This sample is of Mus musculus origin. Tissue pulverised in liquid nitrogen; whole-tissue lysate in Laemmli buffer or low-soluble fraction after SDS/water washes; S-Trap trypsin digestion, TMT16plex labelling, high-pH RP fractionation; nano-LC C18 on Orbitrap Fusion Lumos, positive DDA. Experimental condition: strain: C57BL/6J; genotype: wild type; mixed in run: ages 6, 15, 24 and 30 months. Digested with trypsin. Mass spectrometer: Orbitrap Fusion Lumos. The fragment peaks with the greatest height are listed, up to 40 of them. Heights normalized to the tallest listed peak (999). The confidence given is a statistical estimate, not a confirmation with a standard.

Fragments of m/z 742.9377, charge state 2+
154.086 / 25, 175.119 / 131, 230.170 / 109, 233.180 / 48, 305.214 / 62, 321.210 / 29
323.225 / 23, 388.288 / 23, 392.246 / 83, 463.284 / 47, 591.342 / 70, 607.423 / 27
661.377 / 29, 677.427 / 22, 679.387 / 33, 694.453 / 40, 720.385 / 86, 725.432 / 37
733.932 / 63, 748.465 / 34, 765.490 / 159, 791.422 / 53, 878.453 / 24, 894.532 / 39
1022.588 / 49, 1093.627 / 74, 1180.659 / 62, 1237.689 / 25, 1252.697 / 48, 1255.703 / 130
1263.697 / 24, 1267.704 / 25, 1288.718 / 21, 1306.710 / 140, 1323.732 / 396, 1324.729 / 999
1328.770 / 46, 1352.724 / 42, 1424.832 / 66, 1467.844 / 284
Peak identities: {"y1": 175.119, "intact tag": 305.214, "b1": 392.246, "b2": 463.284, "b3": 591.342, "y2": 607.423, "y3-NH3": 677.427, "y3": 694.453, "b4": 720.385, "precursor-H2O++": 733.932, "y4-NH3": 748.465, "y4": 765.490, "b5": 791.422, "b6": 878.453, "y5": 894.532, "y6": 1022.588, "y7": 1093.627}
Sequence: (+304.21)-SAQEASK(+304.21)R
Certainty: 99%
Calculated monoisotopic mass: 1483.8604 Da
Mass error: +0.3 ppm
Bonds covered: 7 of 7
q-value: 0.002
Protein match: Delta(3,5)-Delta(2,4)-dienoyl-CoA isomerase, mitochondrial (Ech1, O35459)
Measured neutral mass: 1483.861 Da